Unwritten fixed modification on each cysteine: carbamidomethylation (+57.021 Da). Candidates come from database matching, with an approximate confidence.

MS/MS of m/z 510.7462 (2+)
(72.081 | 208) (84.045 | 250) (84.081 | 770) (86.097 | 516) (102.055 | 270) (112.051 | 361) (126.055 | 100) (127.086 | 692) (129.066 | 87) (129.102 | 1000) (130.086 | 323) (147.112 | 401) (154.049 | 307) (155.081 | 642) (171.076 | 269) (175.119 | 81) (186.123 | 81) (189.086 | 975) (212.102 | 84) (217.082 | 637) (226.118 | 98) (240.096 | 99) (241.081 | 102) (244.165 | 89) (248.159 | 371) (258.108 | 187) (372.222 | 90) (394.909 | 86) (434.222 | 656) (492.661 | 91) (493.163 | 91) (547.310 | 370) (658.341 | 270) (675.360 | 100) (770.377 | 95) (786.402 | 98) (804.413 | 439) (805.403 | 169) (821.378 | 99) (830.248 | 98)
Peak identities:
| m/z | ion |
|---|---|
| 147.112 | y1 +K |
| 248.159 | y2 +T |
| 434.222 | y4 +GE |
| 547.310 | y5 +I |
| 675.360 | y6 +Q |
| 804.413 | y7 +E |
| 217.082 | b2 +SE |
| 129.102 | y1-H2O |
| 130.086 | y1-NH3 |
| 658.341 | y6-NH3 |
| 786.402 | y7-H2O |
| 189.086 | a2 |
| 240.096 | int EQ-H2O |
| 258.108 | int EQ |
| 84.045 | imm E-H2O |
| 84.081 | imm K-NH3 |
| 86.097 | imm L/I |
| 102.055 | imm E |
Leading candidate: SEEQIGETK (99%)
PTMs: none
Formula: C41H69N11O19
Calculated mass: 1019.4771 Da
Precursor error: +0.7 ppm
Bond coverage: 6 of 8
Order taken from the database: S1-E2, G6-E7

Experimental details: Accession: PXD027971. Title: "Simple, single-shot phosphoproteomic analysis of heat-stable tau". The study's record names Macaca mulatta and Rattus norvegicus. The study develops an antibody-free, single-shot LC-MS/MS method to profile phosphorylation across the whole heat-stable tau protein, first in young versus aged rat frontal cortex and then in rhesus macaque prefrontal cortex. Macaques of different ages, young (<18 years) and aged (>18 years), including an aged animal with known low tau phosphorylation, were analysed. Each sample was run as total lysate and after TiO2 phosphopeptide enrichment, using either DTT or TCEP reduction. Sample details: material: dorsolateral prefrontal cortex; time: 19.5 years of age; age group: aged, low tau phosphorylation; extract: heat-stable fraction, total lysate (unenriched). Digestion of the proteins employed trypsin. Measured on Q Exactive.